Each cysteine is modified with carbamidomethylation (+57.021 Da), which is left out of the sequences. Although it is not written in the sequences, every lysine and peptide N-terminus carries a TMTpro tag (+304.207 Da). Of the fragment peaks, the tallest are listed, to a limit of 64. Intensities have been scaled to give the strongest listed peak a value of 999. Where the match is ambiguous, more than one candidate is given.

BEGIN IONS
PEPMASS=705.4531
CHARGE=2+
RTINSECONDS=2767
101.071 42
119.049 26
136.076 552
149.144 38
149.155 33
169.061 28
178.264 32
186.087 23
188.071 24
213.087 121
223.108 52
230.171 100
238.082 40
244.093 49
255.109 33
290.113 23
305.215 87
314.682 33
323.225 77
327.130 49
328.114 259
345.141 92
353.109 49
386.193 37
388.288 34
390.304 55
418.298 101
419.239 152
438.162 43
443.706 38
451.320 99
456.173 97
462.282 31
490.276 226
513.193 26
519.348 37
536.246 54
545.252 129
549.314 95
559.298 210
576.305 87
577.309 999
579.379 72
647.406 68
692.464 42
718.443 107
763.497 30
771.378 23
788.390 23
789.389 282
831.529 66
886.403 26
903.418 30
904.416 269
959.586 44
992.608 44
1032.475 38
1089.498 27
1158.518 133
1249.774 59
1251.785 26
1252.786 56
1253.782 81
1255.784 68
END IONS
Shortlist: {"LTQAIQK": "80%"}
Measured neutral mass: 1408.892 Da
What each peak is:
immonium Q: 101.071
tag ion: 305.215
a1: 390.304
b1: 418.298
y1: 451.320
b2: 519.348
y2: 579.379
b3: 647.406
y3: 692.464
b4: 718.443
y4: 763.497
b5: 831.529
b6: 959.586
y6: 992.608

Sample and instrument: The analysed material came from Mus musculus. Sample conditions: material: heart. Digestion protease: trypsin. MS2 spectra: HCD, acquired on Orbitrap Fusion Lumos.